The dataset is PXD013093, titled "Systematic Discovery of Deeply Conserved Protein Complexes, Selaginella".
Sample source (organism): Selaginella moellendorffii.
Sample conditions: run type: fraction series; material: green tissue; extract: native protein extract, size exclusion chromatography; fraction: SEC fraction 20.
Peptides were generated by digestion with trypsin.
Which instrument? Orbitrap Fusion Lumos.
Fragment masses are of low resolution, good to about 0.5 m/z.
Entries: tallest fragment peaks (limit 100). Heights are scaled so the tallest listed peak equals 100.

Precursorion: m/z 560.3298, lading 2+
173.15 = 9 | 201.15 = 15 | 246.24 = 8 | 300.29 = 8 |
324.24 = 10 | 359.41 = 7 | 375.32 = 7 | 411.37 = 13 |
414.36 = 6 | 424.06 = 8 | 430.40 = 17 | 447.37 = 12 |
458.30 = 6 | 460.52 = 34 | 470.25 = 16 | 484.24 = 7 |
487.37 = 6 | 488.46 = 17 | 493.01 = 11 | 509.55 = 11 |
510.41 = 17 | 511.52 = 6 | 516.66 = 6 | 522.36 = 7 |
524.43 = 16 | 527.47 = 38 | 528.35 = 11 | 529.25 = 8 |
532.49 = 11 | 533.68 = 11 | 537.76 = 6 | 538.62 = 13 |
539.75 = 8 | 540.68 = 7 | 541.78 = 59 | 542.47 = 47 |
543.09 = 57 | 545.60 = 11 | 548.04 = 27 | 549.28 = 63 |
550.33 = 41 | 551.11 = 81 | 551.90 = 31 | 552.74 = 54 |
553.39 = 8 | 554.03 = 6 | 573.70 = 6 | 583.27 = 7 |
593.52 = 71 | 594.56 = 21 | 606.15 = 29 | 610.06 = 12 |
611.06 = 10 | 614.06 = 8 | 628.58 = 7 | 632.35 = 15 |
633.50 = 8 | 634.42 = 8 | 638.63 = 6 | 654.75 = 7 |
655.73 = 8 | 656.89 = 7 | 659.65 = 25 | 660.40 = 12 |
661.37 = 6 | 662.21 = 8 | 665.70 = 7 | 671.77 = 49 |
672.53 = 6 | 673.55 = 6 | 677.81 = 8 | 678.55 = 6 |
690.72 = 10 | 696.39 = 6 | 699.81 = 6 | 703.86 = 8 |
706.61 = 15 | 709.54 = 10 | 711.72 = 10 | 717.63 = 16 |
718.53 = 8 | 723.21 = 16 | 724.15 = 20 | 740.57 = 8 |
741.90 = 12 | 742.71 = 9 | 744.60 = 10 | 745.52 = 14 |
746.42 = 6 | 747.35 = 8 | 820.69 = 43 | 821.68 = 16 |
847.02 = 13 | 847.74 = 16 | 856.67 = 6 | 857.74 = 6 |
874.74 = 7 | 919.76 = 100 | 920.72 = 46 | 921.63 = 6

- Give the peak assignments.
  {"246.24": "y2+ +AR", "359.41": "y3+ +I", "430.40": "y4+ +A", "593.52": "y5+ +Y", "706.61": "y6+ +I", "820.69": "y7+ +N", "919.76": "y8+ +V", "460.52": "y8++", "201.15": "b2+ +TV", "300.29": "b3+ +V", "414.36": "b4+ +N", "527.47": "b5+ +I", "874.74": "b8+ +YAI", "509.55": "b5-H2O+", "673.55": "b6-NH3+", "744.60": "b7-NH3+", "856.67": "b8-H2O+", "528.35": "b5+ M+1", "594.56": "y5+ M+1", "821.68": "y7+ M+1", "920.72": "y8+ M+1"}

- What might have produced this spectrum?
  TVVNIYAIAR (prob. 0.99)